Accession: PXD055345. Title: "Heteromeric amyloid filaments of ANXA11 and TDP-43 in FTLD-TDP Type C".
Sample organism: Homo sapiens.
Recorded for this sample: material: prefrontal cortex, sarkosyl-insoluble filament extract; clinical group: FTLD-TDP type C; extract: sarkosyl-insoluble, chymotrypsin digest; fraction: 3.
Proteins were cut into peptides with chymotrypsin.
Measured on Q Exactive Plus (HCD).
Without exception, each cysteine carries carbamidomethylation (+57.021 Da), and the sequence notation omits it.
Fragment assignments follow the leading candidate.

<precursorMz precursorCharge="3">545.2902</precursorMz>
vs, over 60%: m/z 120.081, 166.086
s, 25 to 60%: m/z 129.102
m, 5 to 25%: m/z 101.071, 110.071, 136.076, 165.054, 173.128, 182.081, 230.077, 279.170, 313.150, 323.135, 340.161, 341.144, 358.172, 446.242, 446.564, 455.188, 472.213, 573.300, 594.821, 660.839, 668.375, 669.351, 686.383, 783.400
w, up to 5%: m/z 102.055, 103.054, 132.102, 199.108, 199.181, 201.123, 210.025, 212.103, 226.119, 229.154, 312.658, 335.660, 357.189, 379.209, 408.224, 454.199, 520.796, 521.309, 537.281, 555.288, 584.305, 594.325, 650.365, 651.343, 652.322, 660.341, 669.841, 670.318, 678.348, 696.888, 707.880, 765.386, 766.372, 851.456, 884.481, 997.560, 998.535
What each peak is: immonium Q at 101.071, immonium F at 120.081, y1+ at 166.086, int(SL-CO) at 173.128, int(PT) at 199.108, int(SL) at 201.123, int(NP) at 212.103, b2+ at 230.077, y2+ at 279.170, int(NPT) at 313.150, b6++ at 335.660, b3-H2O+ at 340.161, b3-NH3+ at 341.144, int(NKN) at 357.189, b3+ at 358.172, b4-H2O+ at 454.199, b4-NH3+ at 455.188, b4+ at 472.213, b10++ at 584.305, b12-H2O++ at 669.351, b12-NH3++ at 669.841, b6+ at 670.318, b12++ at 678.348, b7-H2O+ at 765.386, b7-NH3+ at 766.372, b7+ at 783.400, y7+ at 851.456
Rank 1: DNKNPTIKQQTSLF
Chance of being right: 0.99
Lower-ranked matches: none close
Mods: none
Molecular formula: C71H116N20O24
Mass error: +1.0 ppm